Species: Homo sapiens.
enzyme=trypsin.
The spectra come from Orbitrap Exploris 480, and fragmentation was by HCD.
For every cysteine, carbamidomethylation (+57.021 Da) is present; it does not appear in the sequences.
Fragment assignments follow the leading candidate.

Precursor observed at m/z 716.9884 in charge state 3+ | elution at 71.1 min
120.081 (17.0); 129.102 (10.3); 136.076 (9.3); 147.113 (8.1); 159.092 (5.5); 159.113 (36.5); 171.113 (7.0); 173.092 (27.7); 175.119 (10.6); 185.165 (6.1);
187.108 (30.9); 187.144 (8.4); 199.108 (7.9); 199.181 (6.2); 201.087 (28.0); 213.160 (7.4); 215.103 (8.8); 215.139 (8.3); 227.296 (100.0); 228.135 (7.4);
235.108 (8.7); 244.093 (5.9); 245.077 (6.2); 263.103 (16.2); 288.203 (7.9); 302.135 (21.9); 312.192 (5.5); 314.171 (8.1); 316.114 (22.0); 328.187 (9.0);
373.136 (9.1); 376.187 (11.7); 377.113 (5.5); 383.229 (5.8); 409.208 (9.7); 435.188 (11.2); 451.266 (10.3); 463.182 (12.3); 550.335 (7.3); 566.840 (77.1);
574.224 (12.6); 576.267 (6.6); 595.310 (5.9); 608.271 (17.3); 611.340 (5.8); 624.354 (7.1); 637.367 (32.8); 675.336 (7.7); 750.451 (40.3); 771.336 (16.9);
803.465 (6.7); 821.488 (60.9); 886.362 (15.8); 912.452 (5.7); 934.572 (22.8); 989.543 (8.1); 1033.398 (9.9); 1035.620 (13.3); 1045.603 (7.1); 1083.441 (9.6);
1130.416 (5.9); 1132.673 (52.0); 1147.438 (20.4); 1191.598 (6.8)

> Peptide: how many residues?
18 residues.

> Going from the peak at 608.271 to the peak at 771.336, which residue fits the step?
The observed gap, 163.065, agrees with the residue mass of tyrosine (Y), 163.063.

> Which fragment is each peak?
147.113 y1, 608.271 y5, 771.336 y6, 886.362 y7, 1033.398 y8, 1147.438 y9, 574.224 y9 2+, 201.087 b2, 316.114 b3, 463.182 b4, 576.267 b5, 675.336 b6, 129.102 y1-H2O, 1083.441 y9-CH4SO, 1130.416 y9-NH3, 173.092 a2, 435.188 a4, 314.171 int(VDV), 328.187 int(IVD), 376.187 int(DFI), 377.113 int(NM[+15.9949]D), 120.081 imm F, 136.076 imm Y

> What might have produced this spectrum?
AEDFIVDVINM[+15.9949]DYGM[+15.9949]QEK
Posterior probability: 99%
Lower-ranked matches: -

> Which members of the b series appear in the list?
b2, b3, b4, b5 and b6.